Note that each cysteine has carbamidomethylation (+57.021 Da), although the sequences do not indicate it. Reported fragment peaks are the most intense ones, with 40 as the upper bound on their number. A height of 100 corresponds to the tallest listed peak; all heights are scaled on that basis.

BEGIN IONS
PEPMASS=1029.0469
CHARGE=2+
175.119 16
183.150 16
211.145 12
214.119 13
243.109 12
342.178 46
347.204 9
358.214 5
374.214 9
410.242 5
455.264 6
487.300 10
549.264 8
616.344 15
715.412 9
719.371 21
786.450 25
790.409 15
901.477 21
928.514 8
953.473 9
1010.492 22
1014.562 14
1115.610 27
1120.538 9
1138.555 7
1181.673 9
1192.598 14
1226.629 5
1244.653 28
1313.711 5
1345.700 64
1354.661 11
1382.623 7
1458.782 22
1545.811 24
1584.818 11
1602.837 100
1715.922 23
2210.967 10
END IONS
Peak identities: {"y1 +R": 175.119, "y3 +AQ": 374.214, "y4 +L": 487.300, "y5 +E": 616.344, "y6 +V": 715.412, "y7 +A": 786.450, "y8 +D": 901.477, "y9 +L": 1014.562, "y10 +T": 1115.610, "y11 +E": 1244.653, "y12 +T": 1345.700, "y13 +L": 1458.782, "y14 +S": 1545.811, "y15 +G": 1602.837, "y16 +I": 1715.922, "b2 +VN": 214.119, "b3 +Q": 342.178, "b4 +I": 455.264, "y15-H2O": 1584.818, "internal-NQ": 243.109}
Ranking:
1. VNQIGSLTETLDAVELAQR (99%)
Formula: C87H149N25O32
Calculated monoisotopic mass: 2056.0800 Da
Mass error: -0.4 ppm
Intensity explained: 70%
Bonds covered: 16 of 18
Protein: Enolase (eno2, A0ABY3Z4Z2)
Protein positions: 336-354
Precursor neutral mass: 2056.079 Da

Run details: The sample derives from Streptomyces rimosus subsp. rimosus. Sample details: material: cells. The digestion used trypsin. For these measurements the instrument was Q Exactive HF. The peak lists were processed by MaxQuant, which moves fragments of known charge to their 1+ m/z.